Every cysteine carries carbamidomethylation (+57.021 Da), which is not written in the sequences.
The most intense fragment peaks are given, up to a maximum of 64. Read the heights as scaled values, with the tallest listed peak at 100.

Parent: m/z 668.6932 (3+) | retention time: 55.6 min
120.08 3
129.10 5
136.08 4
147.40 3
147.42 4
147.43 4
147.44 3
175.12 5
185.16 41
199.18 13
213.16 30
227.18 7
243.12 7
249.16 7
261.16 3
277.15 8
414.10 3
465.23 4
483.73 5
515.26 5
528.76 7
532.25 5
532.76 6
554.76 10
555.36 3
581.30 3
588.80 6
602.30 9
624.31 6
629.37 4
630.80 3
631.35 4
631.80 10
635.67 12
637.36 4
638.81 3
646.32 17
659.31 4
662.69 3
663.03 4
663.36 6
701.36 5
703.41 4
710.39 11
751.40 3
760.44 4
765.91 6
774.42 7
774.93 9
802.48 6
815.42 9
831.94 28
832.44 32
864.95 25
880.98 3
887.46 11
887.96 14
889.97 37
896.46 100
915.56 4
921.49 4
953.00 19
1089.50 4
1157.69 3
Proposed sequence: VLEDQFDEIIVDIATKR
Certainty: 99%
Lower-ranked matches: none close
Mods: none
Chemical formula: C89H146N22O30
Mass error: +0.1 ppm
Matched intensity: 59%
Bond coverage: 10 of 16
Assigned peaks: 120.08 [imm. F]; 175.12 [y1]; 185.16 [a2]; 199.18 [II-CO internal]; 213.16 [b2]; 227.18 [II internal]; 635.67 [y16^3]; 662.69 [precursor-H2O^3]; 663.03 [precursor-H2O^3 M+1]; 663.36 [precursor-H2O^3 M+2]; 703.41 [y6]; 710.39 [y12^2]; 765.91 [y13-NH3^2]; 774.42 [y13^2]; 774.93 [y13^2 M+1]; 802.48 [y7]; 831.94 [y14^2]; 832.44 [y14^2 M+1]; 887.46 [y15-H2O^2]; 887.96 [y15-H2O^2 M+1]; 896.46 [y15^2]; 915.56 [y8]; 953.00 [y16^2]; 1089.50 [b9]; 1157.69 [y10]

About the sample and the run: Sample conditions: run type: standard. Precursor fragmentation: HCD. Sample: chemically synthesised peptides.